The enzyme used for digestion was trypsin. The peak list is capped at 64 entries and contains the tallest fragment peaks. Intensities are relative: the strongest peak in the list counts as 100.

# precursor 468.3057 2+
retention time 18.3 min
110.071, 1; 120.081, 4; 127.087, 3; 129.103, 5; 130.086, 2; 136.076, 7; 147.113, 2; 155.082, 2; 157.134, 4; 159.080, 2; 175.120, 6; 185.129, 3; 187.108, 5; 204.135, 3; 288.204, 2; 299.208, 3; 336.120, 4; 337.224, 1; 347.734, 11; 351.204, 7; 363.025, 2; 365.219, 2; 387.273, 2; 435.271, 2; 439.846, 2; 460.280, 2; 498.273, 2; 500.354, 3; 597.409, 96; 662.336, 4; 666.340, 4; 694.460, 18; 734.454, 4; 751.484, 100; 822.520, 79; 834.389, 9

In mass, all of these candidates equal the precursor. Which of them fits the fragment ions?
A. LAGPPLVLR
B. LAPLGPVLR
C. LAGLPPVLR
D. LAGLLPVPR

A, that is, LAGPPLVLR. Matched b and y ion counts: 11 for A, 6 for B, 8 for C and 6 for D.

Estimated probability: 0.99
Interpreted peaks: 175.120 y1; 288.204 y2; 387.273 y3; 500.354 y4; 597.409 y5; 299.208 y5^2; 694.460 y6; 347.734 y6^2; 751.484 y7; 822.520 y8; 185.129 b2; 734.454 y7-NH3; 157.134 a2; 127.087 internal-GP-CO; 155.082 internal-GP; 365.219 internal-GPPL